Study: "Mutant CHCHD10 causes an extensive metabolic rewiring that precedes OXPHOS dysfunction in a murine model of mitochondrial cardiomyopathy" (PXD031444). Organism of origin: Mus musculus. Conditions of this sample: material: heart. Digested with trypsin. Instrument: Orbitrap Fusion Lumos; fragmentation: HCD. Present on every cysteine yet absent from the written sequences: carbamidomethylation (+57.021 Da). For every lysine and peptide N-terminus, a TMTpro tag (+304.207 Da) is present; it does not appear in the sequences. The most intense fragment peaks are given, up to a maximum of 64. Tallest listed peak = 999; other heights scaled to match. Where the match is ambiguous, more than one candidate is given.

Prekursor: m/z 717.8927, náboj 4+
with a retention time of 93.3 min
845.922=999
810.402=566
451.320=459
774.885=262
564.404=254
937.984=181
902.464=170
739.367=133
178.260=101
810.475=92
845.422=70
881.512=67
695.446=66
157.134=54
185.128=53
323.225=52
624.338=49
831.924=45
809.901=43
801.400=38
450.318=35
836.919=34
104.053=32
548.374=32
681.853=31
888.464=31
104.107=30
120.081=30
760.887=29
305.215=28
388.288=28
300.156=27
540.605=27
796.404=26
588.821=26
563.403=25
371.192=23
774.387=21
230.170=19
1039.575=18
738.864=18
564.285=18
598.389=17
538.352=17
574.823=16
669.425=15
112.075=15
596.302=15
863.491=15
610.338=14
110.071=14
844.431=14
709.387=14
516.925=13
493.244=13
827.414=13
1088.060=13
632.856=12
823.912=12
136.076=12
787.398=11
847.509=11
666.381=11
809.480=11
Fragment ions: 104.053 = imm M | 110.071 = imm H | 120.081 = imm F | 157.134 = LA-CO internal | 185.128 = LA internal | 300.156 = IAD internal | 305.215 = cleaved tag | 371.192 = AIAD internal | 451.320 = y1 | 564.404 = y2 | 588.821 = b8^2+ | 624.338 = b9^2+ | 681.853 = b10^2+ | 695.446 = y3 | 739.367 = b11^2+ | 774.885 = b12^2+ | 801.400 = b13-H2O^2+ | 810.402 = b13^2+ | 810.475 = y4 | 836.919 = b14-H2O^2+ | 845.922 = b14^2+ | 863.491 = y5-H2O | 881.512 = y5 | 902.464 = b15^2+ | 937.984 = b16^2+ | 1039.575 = b7
Peptide matches:
#1 TFSLANTHADDAAAIAIADMLK	firm
Chemical formula: C114[13C]14H208N28[15N]4O39S
Calculated mass: 2867.5348 Da
Intensity explained: 80%
Backbone bonds with an ion: 15 of 21
Protein: Leiomodin-2 (Lmod2, Q3UHZ5)
Protein positions: 251-272
Residues whose order the peaks leave open: T1-T7